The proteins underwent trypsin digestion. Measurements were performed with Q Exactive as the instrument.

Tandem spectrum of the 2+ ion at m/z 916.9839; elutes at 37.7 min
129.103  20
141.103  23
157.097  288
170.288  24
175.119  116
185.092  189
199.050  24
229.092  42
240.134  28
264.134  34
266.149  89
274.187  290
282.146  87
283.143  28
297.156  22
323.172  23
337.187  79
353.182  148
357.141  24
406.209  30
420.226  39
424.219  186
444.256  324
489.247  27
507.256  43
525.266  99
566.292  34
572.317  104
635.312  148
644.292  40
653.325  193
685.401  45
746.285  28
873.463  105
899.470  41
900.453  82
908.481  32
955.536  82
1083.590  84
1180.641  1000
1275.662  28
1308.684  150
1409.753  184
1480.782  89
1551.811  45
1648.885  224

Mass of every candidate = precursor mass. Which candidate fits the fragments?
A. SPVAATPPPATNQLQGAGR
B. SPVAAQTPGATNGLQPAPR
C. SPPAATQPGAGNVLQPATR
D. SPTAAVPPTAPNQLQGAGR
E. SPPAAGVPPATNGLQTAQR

Best fit: C

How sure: very high
Assignments:
m/z 157.097: a2
m/z 175.119: y1
m/z 185.092: b2
m/z 240.134: internal PAA
m/z 264.134: b3-H2O
m/z 266.149: internal PPA
m/z 282.146: b3
m/z 297.156: internal QPA
m/z 337.187: internal PPAA
m/z 353.182: b4
m/z 406.209: b5-H2O
m/z 424.219: b5
m/z 444.256: y4
m/z 507.256: b6-H2O
m/z 525.266: b6
m/z 566.292: internal PPAATQ
m/z 572.317: y5
m/z 635.312: b7-H2O
m/z 653.325: b7
m/z 685.401: y6
m/z 873.463: y18(2+)
m/z 908.481: precursor-NH3(2+)
m/z 955.536: y9
m/z 1083.590: y11
m/z 1180.641: y12
m/z 1308.684: y13
m/z 1409.753: y14
m/z 1480.782: y15
m/z 1551.811: y16
m/z 1648.885: y17